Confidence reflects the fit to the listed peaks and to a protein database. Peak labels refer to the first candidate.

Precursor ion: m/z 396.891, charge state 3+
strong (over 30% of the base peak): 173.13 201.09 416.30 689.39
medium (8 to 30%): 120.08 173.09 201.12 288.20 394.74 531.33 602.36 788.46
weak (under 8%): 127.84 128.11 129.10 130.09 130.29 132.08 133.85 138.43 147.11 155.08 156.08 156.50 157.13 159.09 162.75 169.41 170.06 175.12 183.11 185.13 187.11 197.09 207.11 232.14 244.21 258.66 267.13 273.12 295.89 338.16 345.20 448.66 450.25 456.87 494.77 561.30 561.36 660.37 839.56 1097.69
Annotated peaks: 129.10 y1-H2O; 130.09 y1-NH3; 147.11 y1; 157.13 internal LA-CO; 173.09 internal AE-CO; 173.13 a2; 183.11 b2-H2O; 185.13 internal LA; 187.11 internal VS; 201.09 internal AE; 201.12 b2; 345.20 y6(2+); 394.74 y7(2+); 416.30 y3; 450.25 y8-H2O(2+); 494.77 y9(2+); 531.33 y4; 602.36 y5; 689.39 y6; 788.46 y7
Candidates, best first:
1. SLAEVSADLRK 0.99
Elemental formula: C50H89N15O18
Bonds covered: 7 of 10
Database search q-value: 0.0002
Organism: Candidatus Thiodictyon

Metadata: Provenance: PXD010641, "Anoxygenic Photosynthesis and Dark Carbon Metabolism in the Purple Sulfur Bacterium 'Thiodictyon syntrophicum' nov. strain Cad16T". Sample source (organism): Candidatus Thiodictyon syntrophicum str. Cad16. Recorded for this sample: strain: Cad16T; genome: GCA_002813775.1; material: cells from in situ dialysis bag culture; medium: autotrophic Pfennig's medium II; setting: Lake Cadagno chemocline, in situ. The protein sample was treated with trypsin for digestion. Spectra from Q Exactive, fragmentation method HCD.